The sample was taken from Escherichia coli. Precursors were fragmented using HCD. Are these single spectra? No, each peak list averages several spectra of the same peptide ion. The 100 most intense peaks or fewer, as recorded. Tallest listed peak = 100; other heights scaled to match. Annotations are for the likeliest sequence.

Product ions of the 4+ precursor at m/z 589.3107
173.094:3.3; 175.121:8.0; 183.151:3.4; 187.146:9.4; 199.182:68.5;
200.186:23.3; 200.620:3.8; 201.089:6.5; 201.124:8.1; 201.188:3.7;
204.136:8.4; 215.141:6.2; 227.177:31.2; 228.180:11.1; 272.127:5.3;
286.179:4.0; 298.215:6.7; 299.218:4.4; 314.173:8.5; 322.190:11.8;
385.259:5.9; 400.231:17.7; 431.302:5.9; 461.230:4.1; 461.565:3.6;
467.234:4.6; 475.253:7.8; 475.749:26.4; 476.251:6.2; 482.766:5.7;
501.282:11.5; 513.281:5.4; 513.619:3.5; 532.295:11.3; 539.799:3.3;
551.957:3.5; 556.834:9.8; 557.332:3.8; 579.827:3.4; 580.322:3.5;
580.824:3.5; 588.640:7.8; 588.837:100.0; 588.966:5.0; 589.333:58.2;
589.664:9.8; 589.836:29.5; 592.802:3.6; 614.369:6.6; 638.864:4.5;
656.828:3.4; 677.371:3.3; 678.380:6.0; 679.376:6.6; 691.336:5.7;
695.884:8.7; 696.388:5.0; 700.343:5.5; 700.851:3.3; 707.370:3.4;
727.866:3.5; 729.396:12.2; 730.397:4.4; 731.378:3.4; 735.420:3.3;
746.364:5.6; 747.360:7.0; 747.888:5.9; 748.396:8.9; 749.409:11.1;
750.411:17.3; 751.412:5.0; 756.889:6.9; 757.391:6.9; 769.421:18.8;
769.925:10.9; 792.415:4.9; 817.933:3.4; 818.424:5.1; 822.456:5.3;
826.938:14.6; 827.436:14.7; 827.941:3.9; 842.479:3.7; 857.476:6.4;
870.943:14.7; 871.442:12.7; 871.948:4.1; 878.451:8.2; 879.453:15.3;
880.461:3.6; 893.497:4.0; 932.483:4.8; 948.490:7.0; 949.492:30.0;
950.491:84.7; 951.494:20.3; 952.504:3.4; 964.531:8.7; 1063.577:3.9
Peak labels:
  175.121 y1+
  400.231 y3+
  200.620 y3++
  501.282 y4+
  614.369 y5+
  729.396 y6+
  842.479 y7+
  592.802 b11++
  656.828 b12++
  700.343 b13++
  467.234 b13+++
  756.889 b14++
  870.943 b16++
  513.281 y9-NH3++
  948.490 y17-H2O++
  691.336 b13-H2O++
  747.888 b14-H2O++
  700.851 b13++ M+1
  730.397 y6+ M+1
  748.396 b14-H2O++ M+1
  757.391 b14++ M+1
  871.442 b16++ M+1
  871.948 b16++ M+2
Possible identities:
  VRKGDAAEGYHQSLIDITPQR, moderate, 70%
  VRKGDAAEGYHQSLIN[+0.9840]ITPQR, very weak, 20%